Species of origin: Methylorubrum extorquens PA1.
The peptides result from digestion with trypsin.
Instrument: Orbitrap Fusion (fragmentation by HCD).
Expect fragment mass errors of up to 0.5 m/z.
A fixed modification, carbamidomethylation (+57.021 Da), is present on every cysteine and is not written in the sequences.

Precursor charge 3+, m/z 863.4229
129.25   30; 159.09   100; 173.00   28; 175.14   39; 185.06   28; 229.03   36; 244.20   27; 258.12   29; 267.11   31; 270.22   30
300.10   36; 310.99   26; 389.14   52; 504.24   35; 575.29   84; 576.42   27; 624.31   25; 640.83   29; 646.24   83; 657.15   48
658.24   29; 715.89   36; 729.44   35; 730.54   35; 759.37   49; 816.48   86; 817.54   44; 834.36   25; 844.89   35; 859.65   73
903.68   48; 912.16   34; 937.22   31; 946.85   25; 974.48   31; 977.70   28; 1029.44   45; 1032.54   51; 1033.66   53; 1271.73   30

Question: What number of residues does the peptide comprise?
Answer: 26 residues.

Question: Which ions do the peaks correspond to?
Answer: 175.14 y1; 389.14 y3; 504.24 y4; 575.29 y5; 646.24 y6; 759.37 y7; 816.48 y8; 903.68 y9; 1032.54 y10; 185.06 b2; 657.15 b8; 1029.44 b12; 1271.73 b14; 729.44 b15^2+; 834.36 b17-H2O^2+; 159.09 imm W; 576.42 y5 isotope; 817.54 y8 isotope

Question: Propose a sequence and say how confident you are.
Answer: IAASDAGAGTVDLEWVESGLAADVDR (99%)